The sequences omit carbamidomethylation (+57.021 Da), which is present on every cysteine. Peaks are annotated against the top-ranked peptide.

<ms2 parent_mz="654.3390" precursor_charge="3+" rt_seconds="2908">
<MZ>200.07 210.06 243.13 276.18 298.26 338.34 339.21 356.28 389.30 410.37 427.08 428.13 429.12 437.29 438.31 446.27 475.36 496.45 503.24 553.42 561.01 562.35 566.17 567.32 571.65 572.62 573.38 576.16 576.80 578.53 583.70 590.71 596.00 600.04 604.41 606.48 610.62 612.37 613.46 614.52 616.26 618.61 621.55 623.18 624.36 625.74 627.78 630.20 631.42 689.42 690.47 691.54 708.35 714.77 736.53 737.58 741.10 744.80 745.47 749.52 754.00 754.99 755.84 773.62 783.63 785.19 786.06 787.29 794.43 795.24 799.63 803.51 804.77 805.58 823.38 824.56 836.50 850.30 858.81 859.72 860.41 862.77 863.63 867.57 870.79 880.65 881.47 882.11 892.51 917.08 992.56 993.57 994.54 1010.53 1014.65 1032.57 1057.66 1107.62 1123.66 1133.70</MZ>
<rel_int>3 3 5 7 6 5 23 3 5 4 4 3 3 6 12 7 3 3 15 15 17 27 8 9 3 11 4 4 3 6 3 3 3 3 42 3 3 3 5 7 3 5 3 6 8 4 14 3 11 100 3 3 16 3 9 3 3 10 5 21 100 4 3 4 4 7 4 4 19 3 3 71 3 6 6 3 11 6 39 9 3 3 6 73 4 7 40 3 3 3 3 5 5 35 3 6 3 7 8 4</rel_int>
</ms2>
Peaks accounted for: {"200.07": "a2", "339.21": "b3-NH3", "446.27": "y4", "503.24": "y14^3", "561.01": "y10^2 or y5", "567.32": "b5-NH3", "604.41": "y11^2", "627.78": "b12^2", "689.42": "y13^2", "708.35": "y6", "744.80": "y14-H2O^2", "749.52": "b14-H2O^2", "754.00": "y14^2", "794.43": "y15-H2O^2", "803.51": "y15^2", "836.50": "y7", "867.57": "y16^2"}
Rank 1: QVQVEGLSGNIKFDQNGK (0.99)
Modifications: none | Formula: C84H137N25O29 | Explained intensity: 52% | Bonds covered: 8 of 17 | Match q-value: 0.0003 | Observed mass: 1959.995 Da | Order not fixed by the main ion series: Q1-V2, G6-L7, S8-I11, F13-D14, Q15-K18

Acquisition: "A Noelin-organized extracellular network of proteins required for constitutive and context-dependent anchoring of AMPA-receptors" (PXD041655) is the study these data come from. Species in the dataset: Mus musculus and Rattus norvegicus. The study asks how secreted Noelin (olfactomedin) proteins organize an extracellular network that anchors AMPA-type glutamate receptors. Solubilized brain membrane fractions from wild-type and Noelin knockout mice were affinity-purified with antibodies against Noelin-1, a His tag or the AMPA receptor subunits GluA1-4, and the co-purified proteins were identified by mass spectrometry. Sample details: method: Orbitrap Elite, nanoLC-MS/MS, CID top-10, positive; genotype: Noelin-1/2/3 triple knockout; treatment: affinity purification with anti-GluA1-4 antibody mix. Digestion was done with trypsin. Fragmentation | CID. Fragment m/z values are accurate only to about 0.5.